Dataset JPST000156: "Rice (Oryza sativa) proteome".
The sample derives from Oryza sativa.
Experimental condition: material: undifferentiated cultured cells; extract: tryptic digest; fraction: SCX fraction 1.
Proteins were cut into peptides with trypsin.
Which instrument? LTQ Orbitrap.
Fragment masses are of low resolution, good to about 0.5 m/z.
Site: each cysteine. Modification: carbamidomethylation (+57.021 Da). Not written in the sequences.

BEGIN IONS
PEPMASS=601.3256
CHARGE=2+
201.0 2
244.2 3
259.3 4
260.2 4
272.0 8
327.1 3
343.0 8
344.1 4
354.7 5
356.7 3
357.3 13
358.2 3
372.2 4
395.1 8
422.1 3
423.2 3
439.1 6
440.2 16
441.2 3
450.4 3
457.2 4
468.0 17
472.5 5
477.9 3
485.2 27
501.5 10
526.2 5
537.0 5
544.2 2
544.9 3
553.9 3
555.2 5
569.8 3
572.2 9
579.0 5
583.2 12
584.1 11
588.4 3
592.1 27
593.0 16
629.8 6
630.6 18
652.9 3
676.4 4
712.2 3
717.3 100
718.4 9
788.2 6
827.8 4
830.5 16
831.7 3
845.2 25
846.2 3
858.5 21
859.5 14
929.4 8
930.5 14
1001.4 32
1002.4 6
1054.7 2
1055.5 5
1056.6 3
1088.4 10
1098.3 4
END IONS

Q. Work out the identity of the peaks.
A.
357.3 → y3
717.3 → y7
830.5 → y8
1001.4 → y10
501.5 → y10(2+)
1088.4 → y11
201.0 → b2
372.2 → b4
485.2 → b5
572.2 → b6
845.2 → b9
1055.5 → b11
468.0 → b5-17
712.2 → b8-18
457.2 → a5
592.1 → parent-18(2+)
358.2 → y3 isotope
718.4 → y7 isotope
846.2 → b9 isotope
1002.4 → y10 isotope
1056.6 → b11 isotope

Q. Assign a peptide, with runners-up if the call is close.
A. LSGNISGTDPLK
Confidence: almost certain

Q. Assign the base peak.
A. m/z 717.3 is assigned as y7, that is, the last 7 residues (SGTDPLK), charge 1+.